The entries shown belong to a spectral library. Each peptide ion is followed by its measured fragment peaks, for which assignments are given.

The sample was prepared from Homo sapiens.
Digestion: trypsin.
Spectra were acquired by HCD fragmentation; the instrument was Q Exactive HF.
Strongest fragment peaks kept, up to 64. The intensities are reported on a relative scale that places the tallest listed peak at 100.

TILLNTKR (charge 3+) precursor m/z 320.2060
101.071 17
110.071 4
112.087 6 Imm-R-NH3
115.087 3
120.081 78
129.102 15
130.086 7
136.076 4
142.122 8
143.118 11
147.113 13
158.092 4 y1-NH3+
159.113 7
169.133 7
170.060 6
173.128 4
175.119 39 y1+
183.113 3
183.149 4
187.108 5
187.144 100 a2+
187.154 3
199.180 61 int(IL-CO)
200.103 6
215.139 7 b2+
220.460 4
227.175 13 int(IL)
230.150 3 int(TK)
257.160 5
257.226 3
258.145 4
259.656 7 y4++
260.196 3
267.149 9
274.187 4
284.959 3
288.202 8
301.920 3
302.153 8
302.910 7
302.969 7
303.213 5 y2+
304.907 18
316.198 25 y5++
329.157 3
346.208 12
357.151 3
372.740 19 y6++
385.255 29
404.261 11 y3+
428.287 3
428.734 4
448.230 7
453.209 5
466.240 4
476.225 20
493.275 10
501.276 11 y4-NH3+
518.305 73 y4+
529.274 3
614.361 6 y5-NH3+
631.389 43 y5+
674.336 5
744.475 8 y6+
Estimated probability: 0.99

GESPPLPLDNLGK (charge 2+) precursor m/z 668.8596
101.071 18
102.055 13 Imm-E
110.072 18
120.081 62
129.066 9
129.102 39 y1-H2O+
130.086 14 y1-NH3+
136.076 50
141.065 8
143.118 29
147.113 24 y1+
155.081 8
157.097 28
157.133 9
159.076 12 a2+
159.092 15
171.113 12
173.128 9
175.119 53
183.149 20
185.092 20
185.128 10
187.071 25 b2+
197.128 10
198.087 8
199.180 30
201.123 12
204.134 12 y2+
211.144 14
212.103 13
215.139 13
227.175 28
229.154 8
230.081 20
233.164 13
244.165 12
264.134 12
272.173 8
274.103 10 b3+
288.202 15
308.196 14 int(PPL)
378.715 12 y7++
431.260 12 y4+
441.235 11
442.238 29
499.297 19
502.279 9
532.311 100 y10++
573.315 14
605.306 19
614.327 11
615.326 16
636.282 9
727.406 10
756.425 82 y7+
788.466 9
798.443 15
799.450 26
803.428 8
832.420 12
869.504 16 y8+
946.487 8
966.560 60 y9+
1063.610 13 y10+
Estimated probability: 0.99